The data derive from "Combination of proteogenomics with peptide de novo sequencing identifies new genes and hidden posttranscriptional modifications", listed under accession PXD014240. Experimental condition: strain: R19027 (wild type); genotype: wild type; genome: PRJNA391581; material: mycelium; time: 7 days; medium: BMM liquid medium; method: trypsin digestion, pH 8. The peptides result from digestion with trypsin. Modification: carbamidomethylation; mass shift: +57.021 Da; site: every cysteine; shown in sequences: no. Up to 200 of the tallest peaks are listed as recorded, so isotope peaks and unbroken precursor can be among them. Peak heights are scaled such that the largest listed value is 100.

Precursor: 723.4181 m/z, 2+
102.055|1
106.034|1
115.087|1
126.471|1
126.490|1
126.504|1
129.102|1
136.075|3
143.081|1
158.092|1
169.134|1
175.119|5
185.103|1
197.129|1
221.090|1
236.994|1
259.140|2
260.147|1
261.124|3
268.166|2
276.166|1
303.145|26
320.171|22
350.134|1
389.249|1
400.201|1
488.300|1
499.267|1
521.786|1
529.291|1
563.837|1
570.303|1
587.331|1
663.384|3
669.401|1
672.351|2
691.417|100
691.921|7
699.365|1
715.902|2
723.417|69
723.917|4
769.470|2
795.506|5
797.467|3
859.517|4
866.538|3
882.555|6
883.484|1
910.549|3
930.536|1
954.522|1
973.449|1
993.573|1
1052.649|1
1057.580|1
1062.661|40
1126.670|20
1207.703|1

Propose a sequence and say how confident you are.
YRPVAPIIM[Oxidation]ITR - 99%

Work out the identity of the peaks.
[(175.119, "y1"), (276.166, "y2"), (389.249, "y3"), (859.517, "y7"), (930.536, "y8"), (1126.670, "y10"), (563.837, "y10^2"), (320.171, "b2"), (587.331, "b5"), (797.467, "b7"), (910.549, "b8"), (1057.580, "b9"), (529.291, "b9^2"), (158.092, "y1-NH3"), (259.140, "y2-NH3"), (795.506, "y7-CH4SO"), (1062.661, "y10-CH4SO"), (303.145, "b2-NH3"), (400.201, "b3-NH3"), (499.267, "b4-NH3"), (570.303, "b5-NH3"), (769.470, "a7"), (882.555, "a8"), (691.417, "parent-CH4SO^2"), (723.417, "parent^2"), (268.166, "int PVA"), (136.075, "imm(Y)"), (691.921, "parent-CH4SO^2 isotope"), (723.917, "parent^2 isotope")]

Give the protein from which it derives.
Pyruvate kinase (SMACR_04927, A0A8S8ZME6), residues 427 to 438.

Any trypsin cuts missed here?
Missed sites: 0.

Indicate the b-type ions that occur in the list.
b2, b5, b7, b8 and b9.